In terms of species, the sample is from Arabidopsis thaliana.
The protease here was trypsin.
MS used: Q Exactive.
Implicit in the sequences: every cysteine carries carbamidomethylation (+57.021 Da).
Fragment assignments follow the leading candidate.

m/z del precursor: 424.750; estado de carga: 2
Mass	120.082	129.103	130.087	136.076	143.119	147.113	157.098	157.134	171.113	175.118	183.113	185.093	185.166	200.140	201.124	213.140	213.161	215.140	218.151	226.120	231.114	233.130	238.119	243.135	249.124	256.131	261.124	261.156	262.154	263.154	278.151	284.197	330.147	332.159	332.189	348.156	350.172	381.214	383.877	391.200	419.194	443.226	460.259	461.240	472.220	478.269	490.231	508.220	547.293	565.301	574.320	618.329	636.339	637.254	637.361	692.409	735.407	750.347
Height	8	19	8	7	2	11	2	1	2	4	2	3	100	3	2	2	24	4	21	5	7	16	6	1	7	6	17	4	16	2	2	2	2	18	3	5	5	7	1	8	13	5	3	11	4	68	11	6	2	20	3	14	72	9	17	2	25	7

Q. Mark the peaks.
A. y1-H2O+ (129.10), y1-NH3+ (130.09), imm(Y) (136.08), internal VA-CO (143.12), y1+ (147.11), internal SP-CO (157.10), internal VA (171.11), internal SP (185.09), a2+ (185.17), y2-H2O+ (200.14), y2-NH3+ (201.12), b2+ (213.16), y2+ (218.15), internal PY-CO (233.13), internal ASP-H2O (238.12), internal ASP (256.13), internal PY (261.12), b3+ (284.20), internal SPY-H2O (330.15), internal SPY (348.16), y3+ (381.21), internal ASPY (419.19), y4-H2O+ (460.26), y4-NH3+ (461.24), y4+ (478.27), y5-H2O+ (547.29), y5+ (565.30), y6-H2O+ (618.33), y6+ (636.34), y7+ (735.41)

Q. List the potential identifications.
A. IVASPYAK (confidence 99%)

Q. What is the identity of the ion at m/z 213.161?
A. The peak at m/z 213.161 is b2+: the first 2 residues (IV), charge 1+.